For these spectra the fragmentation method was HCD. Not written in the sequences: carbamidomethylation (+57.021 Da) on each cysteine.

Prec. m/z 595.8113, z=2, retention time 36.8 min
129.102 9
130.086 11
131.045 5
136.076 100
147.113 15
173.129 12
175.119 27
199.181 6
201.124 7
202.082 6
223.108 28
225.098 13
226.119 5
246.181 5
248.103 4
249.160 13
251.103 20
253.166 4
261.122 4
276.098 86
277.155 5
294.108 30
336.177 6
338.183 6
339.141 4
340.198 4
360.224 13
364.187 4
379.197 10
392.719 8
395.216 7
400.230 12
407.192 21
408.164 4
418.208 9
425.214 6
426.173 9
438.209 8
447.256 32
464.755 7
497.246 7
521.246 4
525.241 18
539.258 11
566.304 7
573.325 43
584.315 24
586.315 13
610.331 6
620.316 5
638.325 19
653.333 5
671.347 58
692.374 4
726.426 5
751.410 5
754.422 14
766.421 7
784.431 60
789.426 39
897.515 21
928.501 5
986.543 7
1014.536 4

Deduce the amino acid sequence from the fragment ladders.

The neutral mass of the precursor (m/z 595.8113, 2+) is 1189.608 Da.

Series: y; read from: C-terminus; start: water plus a proton (19.018):
y1 147.113: +128.095 = K
y2 246.181: +99.068 = V
y3 360.224: +114.043 = N
y4 447.256: +87.032 = S
y5 584.315: +137.059 = H
y6 671.347: +87.032 = S
y7 784.431: +113.084 = L/I
y8 897.515: +113.084 = L/I
From the last y ion to the intact peptide (MH+): 293.10 = residues not identified by this step

From a start of one proton (1.007), the b ions read from the N-terminal end:
b1 131.045: +130.038 = S with the terminal +43.01
b2 294.108: +163.063 = Y
b3 407.192: +113.084 = L/I

The matching peptide is (carb)-SYILSHSNVK; 1189.609 Da is its calculated mass. Telling L from I takes more than these masses.

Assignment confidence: 0.99
Fragment ions: y1-H2O+ 129.102 | y1-NH3+ 130.086 | b1+ 131.045 | imm. Y 136.076 | y1+ 147.113 | int. LS-CO 173.129 | int. LS 201.124 | int. SN 202.082 | int. SH 225.098 | y2+ 246.181 | int. YI-CO 249.160 | b2-H2O+ 276.098 | int. YI 277.155 | b2+ 294.108 | y6++ 336.177 | int. LSH 338.183 | int. HSN 339.141 | y3+ 360.224 | a3+ 379.197 | y7++ 392.719 | b3+ 407.192 | int. LSHS 425.214 | int. SHSN 426.173 | int. HSNV 438.209 | y4+ 447.256 | y5-H2O+ 566.304 | y5+ 584.315 | y6-H2O+ 653.333 | y6+ 671.347 | y7-H2O+ 766.421 | y7+ 784.431 | y8+ 897.515